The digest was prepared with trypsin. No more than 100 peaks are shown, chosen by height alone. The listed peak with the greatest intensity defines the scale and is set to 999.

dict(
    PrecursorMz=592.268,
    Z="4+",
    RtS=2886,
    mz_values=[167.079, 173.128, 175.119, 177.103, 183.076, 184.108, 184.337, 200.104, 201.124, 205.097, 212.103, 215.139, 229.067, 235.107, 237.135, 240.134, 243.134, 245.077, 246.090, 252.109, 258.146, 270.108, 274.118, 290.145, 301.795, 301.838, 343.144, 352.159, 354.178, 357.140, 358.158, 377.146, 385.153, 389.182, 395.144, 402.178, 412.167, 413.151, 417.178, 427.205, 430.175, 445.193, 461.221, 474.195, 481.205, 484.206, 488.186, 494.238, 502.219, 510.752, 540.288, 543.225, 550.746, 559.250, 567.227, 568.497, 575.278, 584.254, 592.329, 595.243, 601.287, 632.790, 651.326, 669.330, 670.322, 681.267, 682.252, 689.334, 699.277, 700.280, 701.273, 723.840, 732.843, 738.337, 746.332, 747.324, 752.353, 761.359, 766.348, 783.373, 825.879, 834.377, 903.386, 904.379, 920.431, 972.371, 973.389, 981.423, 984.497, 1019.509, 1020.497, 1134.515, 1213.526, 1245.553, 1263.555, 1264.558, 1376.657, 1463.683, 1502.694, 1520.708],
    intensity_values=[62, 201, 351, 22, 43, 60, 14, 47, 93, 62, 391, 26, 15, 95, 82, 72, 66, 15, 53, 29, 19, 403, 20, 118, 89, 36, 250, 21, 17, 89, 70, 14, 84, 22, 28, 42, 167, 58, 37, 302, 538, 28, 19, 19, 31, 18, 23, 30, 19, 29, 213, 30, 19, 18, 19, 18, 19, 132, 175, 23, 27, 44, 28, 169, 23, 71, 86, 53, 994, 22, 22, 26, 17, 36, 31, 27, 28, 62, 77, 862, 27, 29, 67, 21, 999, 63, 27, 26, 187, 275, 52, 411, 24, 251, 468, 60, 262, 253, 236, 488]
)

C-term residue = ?
Arginine, R.

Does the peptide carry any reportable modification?
Modifications to report: none.

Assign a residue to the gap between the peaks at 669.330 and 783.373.
gap=114.043; residue=asparagine (N); residue mass=114.043

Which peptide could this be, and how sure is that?
PNMSPGDFGSLEDVHNEIHDR - 99%

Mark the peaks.
920.431 is y7, 699.277 is b7, 783.373 is y6, 430.175 is b4, 1520.708 is y13, 1134.515 is y9, 270.108 is internal PGD, 212.103 is b2, 175.119 is y1, 427.205 is y3, 1019.509 is y8, 1376.657 is y11, 1463.683 is y12, 1245.553 is y10-H2O, 343.144 is b3, 1502.694 is y13-H2O, 540.288 is y4, 173.128 is internal SL-CO, 669.330 is y5, 412.167 is b4-H2O, 584.254 is b6, 290.145 is y2, 201.124 is internal SL, 357.140 is internal SPGD, 682.252 is b7-NH3, 237.135 is internal VH, 766.348 is y6-NH3, 240.134 is internal GSL-H2O, 681.267 is b7-H2O, 358.158 is internal LED, 243.134 is internal LE, 205.097 is y3-H2O 2+, 184.108 is a2, 413.151 is b4-NH3, 246.090 is internal NM, 402.178 is a4, 417.178 is internal PGDF, 481.205 is internal EDVH, 494.238 is internal HNEI, 252.109 is internal HN, 651.326 is y5-H2O, 752.353 is y13-NH3 2+, 445.193 is internal SLED, 825.879 is y14-NH3 2+, 215.139 is internal LE-CO, 723.840 is y12-NH3 2+, 700.280 is b7 iso1, 352.159 is internal DVH, 567.227 is b6-NH3, 474.195 is internal PGDFG, 258.146 is internal GSL, 559.250 is y9-NH3 2+, 245.077 is internal ED, 377.146 is internal GDFG

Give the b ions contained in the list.
b2, b3, b4, b6 and b7.

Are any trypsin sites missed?
No site was missed.

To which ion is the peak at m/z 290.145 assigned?
Identity of m/z 290.145: y2 - the last 2 residues (DR), charge 1+.

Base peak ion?
The identity of the m/z 920.431 peak is y7: the last 7 residues (HNEIHDR), charge 1+.